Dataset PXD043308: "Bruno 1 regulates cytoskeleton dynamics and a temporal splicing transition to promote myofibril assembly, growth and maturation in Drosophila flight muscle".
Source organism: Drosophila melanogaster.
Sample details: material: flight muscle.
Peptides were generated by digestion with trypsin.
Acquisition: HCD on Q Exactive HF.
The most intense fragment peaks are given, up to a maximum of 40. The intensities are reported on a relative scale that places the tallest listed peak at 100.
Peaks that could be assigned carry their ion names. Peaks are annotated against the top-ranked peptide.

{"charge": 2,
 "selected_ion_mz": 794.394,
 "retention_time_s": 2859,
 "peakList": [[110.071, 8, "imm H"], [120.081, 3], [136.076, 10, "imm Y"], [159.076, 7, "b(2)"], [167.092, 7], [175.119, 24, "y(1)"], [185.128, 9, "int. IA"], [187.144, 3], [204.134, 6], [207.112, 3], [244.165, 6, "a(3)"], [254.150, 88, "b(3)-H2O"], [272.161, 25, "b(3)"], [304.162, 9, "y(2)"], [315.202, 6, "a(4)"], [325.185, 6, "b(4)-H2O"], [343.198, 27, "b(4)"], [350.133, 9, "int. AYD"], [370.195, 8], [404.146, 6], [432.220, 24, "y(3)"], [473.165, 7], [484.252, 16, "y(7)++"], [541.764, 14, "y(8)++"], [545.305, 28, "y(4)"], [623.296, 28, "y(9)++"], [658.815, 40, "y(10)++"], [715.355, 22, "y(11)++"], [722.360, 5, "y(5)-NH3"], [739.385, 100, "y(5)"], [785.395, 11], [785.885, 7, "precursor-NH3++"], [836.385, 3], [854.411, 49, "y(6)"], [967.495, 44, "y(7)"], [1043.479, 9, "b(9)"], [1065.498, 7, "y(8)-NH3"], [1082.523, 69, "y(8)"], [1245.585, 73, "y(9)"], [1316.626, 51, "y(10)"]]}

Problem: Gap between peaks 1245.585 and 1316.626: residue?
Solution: Difference 71.041, in line with alanine (A) (residue mass 71.037).

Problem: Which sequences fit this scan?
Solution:
* GTIAYDIDH(cam)IQER (probable)

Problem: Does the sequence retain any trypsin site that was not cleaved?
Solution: None.